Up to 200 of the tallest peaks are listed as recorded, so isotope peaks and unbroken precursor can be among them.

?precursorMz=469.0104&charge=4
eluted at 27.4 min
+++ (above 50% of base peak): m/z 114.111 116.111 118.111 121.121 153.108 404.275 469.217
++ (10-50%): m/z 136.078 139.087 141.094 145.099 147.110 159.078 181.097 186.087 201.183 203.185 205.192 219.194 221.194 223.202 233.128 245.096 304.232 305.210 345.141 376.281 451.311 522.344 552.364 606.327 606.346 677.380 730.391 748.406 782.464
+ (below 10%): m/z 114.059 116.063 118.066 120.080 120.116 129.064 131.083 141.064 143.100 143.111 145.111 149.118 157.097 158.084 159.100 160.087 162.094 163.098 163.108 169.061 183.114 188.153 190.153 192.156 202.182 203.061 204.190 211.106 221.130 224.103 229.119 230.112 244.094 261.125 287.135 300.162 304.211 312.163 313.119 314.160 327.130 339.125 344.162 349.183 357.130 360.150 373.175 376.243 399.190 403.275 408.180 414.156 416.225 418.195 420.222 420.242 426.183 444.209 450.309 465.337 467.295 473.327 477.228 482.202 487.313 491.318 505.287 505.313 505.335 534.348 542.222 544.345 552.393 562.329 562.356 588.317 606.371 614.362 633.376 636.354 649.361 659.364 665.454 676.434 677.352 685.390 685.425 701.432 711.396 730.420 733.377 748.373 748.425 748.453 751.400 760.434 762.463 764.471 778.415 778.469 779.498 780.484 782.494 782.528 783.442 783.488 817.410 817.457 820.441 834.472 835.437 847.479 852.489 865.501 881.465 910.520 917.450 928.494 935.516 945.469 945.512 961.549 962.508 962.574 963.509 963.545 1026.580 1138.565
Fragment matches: 451.311 (y1), 552.364 (y2), 665.454 (y3), 779.498 (y4), 910.520 (y5), 404.275 (b1), 491.318 (b2), 606.346 (b3), 677.380 (b4), 778.415 (b5), 835.437 (b6), 963.509 (b7), 534.348 (y2-H2O), 762.463 (y4-NH3), 659.364 (b4-H2O), 945.512 (b7-H2O), 376.281 (a1), 935.516 (a7), 114.111 (reporter ion), 116.111 (reporter ion), 118.111 (reporter ion), 120.116 (reporter ion), 121.121 (reporter ion)
Top candidate: [iTRAQ8plex]-VSDATGQMNLTK[iTRAQ8plex]
Certainty: confident, 99%
Chemical formula: C65[13C]14H137N21[15N]2O26S | Monoisotopic mass: 1872.0236 Da | Error: -5.9 ppm | Explained intensity: 35% | Bonds covered: 11 of 11 | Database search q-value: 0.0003 | Observed mass: 1872.012 Da

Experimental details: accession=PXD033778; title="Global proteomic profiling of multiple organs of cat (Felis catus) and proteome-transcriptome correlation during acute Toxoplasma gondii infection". Sample origin: Felis catus. Conditions of this sample: time: 7 days post-infection. Digest: trypsin. What were the spectra measured on? TripleTOF 5600.